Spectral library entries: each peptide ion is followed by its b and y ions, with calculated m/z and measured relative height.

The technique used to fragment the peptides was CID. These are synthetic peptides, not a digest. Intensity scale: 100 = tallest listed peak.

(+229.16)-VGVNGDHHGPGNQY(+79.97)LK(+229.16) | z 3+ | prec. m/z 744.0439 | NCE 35
329.239/6 = b1+
376.276/16 = y1+
386.260/4 = b2+
430.728/2 = y4++
454.743/4 = b7++
485.328/4 = b3+
487.749/2 = y5++
489.360/10 = y2+
516.260/5 = y6++
523.272/11 = b8++
551.783/19 = b9++
564.786/17 = y7++
593.297/37 = y8++
599.371/6 = b4+
600.310/6 = b10++
628.820/8 = b11++
656.393/5 = b5+
661.826/51 = y9++
685.842/20 = b12++
730.356/49 = y10++
732.389/98 = y3+
771.420/100 = b6+
787.869/2 = y11++
816.380/3 = y12++
860.448/1 = y4+
871.386/7 = b14++
873.402/3 = y13++
908.479/36 = b7+
922.936/2 = y14++
927.928/9 = b15++
951.446/8 = y15++
974.491/7 = y5+
1031.512/12 = y6+
1045.538/17 = b8+
1102.559/8 = b9+
1128.565/18 = y7+
1185.587/19 = y8+

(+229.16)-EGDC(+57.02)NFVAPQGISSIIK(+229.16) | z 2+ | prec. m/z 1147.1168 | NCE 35
359.213/3 = b1+
376.276/13 = y1+
416.234/1 = b2+
489.360/16 = y2+
531.261/30 = b3+
586.366/1 = y9++
602.444/7 = y3+
671.419/1 = y11++
689.476/9 = y4+
691.292/2 = b4+
776.508/21 = y5+
805.335/11 = b5+
889.592/5 = y6+
939.503/1 = y15++
946.613/14 = y7+
952.403/29 = b6+
1051.472/70 = b7+
1074.672/2 = y8+
1122.509/100 = b8+
1171.725/94 = y9+
1219.562/1 = b9+
1242.762/50 = y10+
1341.830/14 = y11+
1347.620/9 = b10+
1404.641/3 = b11+
1488.899/8 = y12+
1517.726/16 = b12+
1602.942/2 = y13+
1604.758/4 = b13+
1691.790/2 = b14+
1762.972/21 = y14+
1804.874/5 = b15+
1917.958/19 = b16+
1935.021/7 = y16+

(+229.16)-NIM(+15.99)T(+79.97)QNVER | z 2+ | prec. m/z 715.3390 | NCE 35
304.162/10 = y2+
344.213/15 = b1+
403.230/12 = y3+
457.297/14 = b2+
517.273/16 = y4+
604.333/9 = b3+
645.331/100 = y5+
785.347/3 = b4+
826.345/4 = y6+
913.405/3 = b5+
973.381/4 = y7+
1027.448/8 = b6+
1086.465/5 = y8+
1126.516/12 = b7+
1255.559/13 = b8+

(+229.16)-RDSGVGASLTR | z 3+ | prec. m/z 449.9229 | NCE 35
175.119/45 = y1+
193.639/15 = b1++
195.129/3 = y3++
238.645/1 = y4++
251.153/88 = b2++
274.164/3 = y5++
276.167/16 = y2+
294.669/12 = b3++
323.180/24 = b4++
352.208/6 = y7++
372.714/20 = b5++
386.271/7 = b1+
389.251/21 = y3+
401.224/38 = b6++
424.235/27 = y9++
436.743/31 = b7++
476.283/61 = y4+
480.259/65 = b8++
481.749/5 = y10++
501.298/14 = b2+
536.801/63 = b9++
547.320/30 = y5+
587.325/93 = b10++
588.330/15 = b3+
604.341/100 = y6+
645.352/6 = b4+
703.410/10 = y7+
744.420/7 = b5+
760.431/6 = y8+
801.442/3 = b6+
847.463/27 = y9+
872.479/2 = b7+
959.511/4 = b8+
962.490/2 = y10+

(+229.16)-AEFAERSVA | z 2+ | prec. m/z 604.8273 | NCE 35
189.123/2 = y2+
301.207/19 = b1+
390.206/1 = y7++
430.250/49 = b2+
432.257/48 = y4+
467.253/100 = b6++
510.769/76 = b7++
560.303/51 = b8++
561.299/31 = y5+
577.318/29 = b3+
632.336/14 = y6+
648.355/42 = b4+
777.398/69 = b5+
779.405/56 = y7+
908.447/31 = y8+
1020.531/1 = b7+

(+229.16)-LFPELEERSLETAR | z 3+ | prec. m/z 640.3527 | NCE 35
246.156/2 = y2+
343.254/21 = b1+
347.204/28 = y3+
416.735/42 = y7++
476.246/11 = y4+
481.257/100 = y8++
490.323/40 = b2+
545.778/4 = y9++
587.375/4 = b3+
589.330/11 = y5+
602.320/79 = y10++
622.348/22 = b8++
665.864/5 = b9++
666.841/8 = y11++
676.362/32 = y6+
715.368/30 = y12++
716.418/81 = b4+
722.406/12 = b10++
786.927/87 = b11++
788.902/42 = y13++
829.502/29 = b5+
832.464/2 = y7+
837.451/34 = b12++
872.970/62 = b13++
958.545/52 = b6+
961.506/1 = y8+
1087.587/9 = b7+

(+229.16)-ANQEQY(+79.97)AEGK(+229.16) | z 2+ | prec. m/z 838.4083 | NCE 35
301.207/27 = b1+
376.276/47 = y1+
415.250/37 = b2+
433.297/100 = y2+
438.707/4 = y5++
502.736/10 = y6++
543.309/41 = b3+
562.340/27 = y3+
567.258/7 = y7++
631.287/13 = y8++
633.377/39 = y4+
672.351/76 = b4+
688.308/21 = y9++
800.410/85 = b5+
876.407/22 = y5+
1004.465/6 = y6+
1043.440/20 = b6+
1114.477/24 = b7+
1133.508/5 = y7+
1243.519/76 = b8+
1261.566/1 = y8+
1300.541/19 = b9+
1375.609/25 = y9+

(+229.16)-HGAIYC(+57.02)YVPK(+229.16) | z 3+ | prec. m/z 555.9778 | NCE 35
237.168/8 = y2++
248.147/1 = b3++
286.702/1 = y3++
376.276/4 = y1+
386.221/2 = b5++
448.249/2 = y5++
466.237/13 = b6++
473.328/95 = y2+
529.781/3 = y6++
547.768/23 = b7++
572.397/6 = y3+
597.302/100 = b8++
608.372/2 = b4+
645.829/2 = b9++
735.460/4 = y4+
771.435/2 = b5+
1094.529/1 = b7+
1193.598/2 = b8+

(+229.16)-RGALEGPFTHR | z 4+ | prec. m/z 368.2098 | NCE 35
156.593/2 = y2++
175.119/4 = y1+
207.116/3 = y3++
312.178/11 = y2+
314.211/2 = b4++
329.177/2 = y5++
357.688/4 = y6++
378.732/9 = b5++
407.243/100 = b6++
413.226/20 = y3+
432.573/3 = b10+++
455.769/4 = b7++
529.303/11 = b8++
542.780/1 = y10++
560.294/5 = y4+
579.827/3 = b9++

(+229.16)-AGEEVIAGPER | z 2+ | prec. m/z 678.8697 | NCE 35
301.207/19 = b1+
358.229/12 = b2+
401.214/8 = y3+
458.236/27 = y4+
487.271/48 = b3+
529.273/30 = y5+
616.314/88 = b4+
642.357/27 = y6+
715.382/100 = b5+
741.425/59 = y7+
828.466/100 = b6+
870.468/50 = y8+
899.504/91 = b7+
956.525/56 = b8+
999.511/10 = y9+
1053.578/2 = b9+
1056.532/52 = y10+
1182.620/45 = b10+

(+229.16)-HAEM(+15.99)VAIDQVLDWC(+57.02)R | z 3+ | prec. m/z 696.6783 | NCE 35
335.150/15 = y2+
357.676/9 = b4++
367.229/1 = b1+
375.174/1 = y5++
407.210/15 = b5++
442.729/38 = b6++
499.271/18 = b7++
521.229/22 = y3+
546.251/5 = y8++
556.784/17 = b8++
567.309/2 = b3+
602.793/4 = y9++
620.813/62 = b9++
636.256/65 = y4+
638.311/6 = y10++
670.348/100 = b10++
687.845/3 = y11++
714.344/3 = b4+
726.890/56 = b11++
749.340/60 = y5+
784.403/33 = b12++
813.413/4 = b5+
848.408/15 = y6+
877.443/42 = b13++
884.450/7 = b6+
957.458/37 = b14++
976.467/6 = y7+
997.534/6 = b7+
1091.494/12 = y8+
1112.561/3 = b8+
1204.578/5 = y9+
1275.615/1 = y10+